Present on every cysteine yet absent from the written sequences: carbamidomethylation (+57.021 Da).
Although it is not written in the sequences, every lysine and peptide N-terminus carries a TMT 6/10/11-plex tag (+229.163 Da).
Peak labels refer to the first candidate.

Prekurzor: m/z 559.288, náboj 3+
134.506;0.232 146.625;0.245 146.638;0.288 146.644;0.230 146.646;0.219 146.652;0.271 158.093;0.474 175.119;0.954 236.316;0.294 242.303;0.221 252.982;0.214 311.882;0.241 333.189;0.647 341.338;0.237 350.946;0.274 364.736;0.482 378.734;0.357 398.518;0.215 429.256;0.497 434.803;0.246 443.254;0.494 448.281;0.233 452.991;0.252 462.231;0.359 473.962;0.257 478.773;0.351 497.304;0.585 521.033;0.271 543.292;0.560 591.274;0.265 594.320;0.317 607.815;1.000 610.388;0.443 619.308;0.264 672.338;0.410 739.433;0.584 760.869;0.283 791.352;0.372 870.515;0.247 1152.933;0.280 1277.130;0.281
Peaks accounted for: 175.119 y1 +R, 333.189 y3 +AS, 462.231 y4 +E, 591.274 y5 +E, 791.352 y7 +AE, 378.734 b4 2+, 443.254 b5 2+ +E, 478.773 b6 2+ +A, 543.292 b7 2+ +E, 607.815 b8 2+ +E, 672.338 b9 2+ +E, 158.093 y1-NH3, 497.304 b2-NH3, 610.388 b3-NH3, 739.433 b4-NH3
Interpretation: RQLEEAEEEASR (prob. 99%)
Mods: only the fixed ones; Calculated mass: 1674.8376 Da; Backbone bonds with an ion: 7 of 11; Source protein: Myosin-14 (Myh14, Q6URW6); Taxon: Mus musculus

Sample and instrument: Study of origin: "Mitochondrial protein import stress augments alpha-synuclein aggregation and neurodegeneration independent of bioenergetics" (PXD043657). Species: Mus musculus. Recorded for this sample: material: spinal cord, Triton X-100 insoluble fraction; extract: 0.5% Triton X-100 insoluble fraction. Protein cleavage by trypsin. For these measurements the instrument was Orbitrap Fusion Lumos.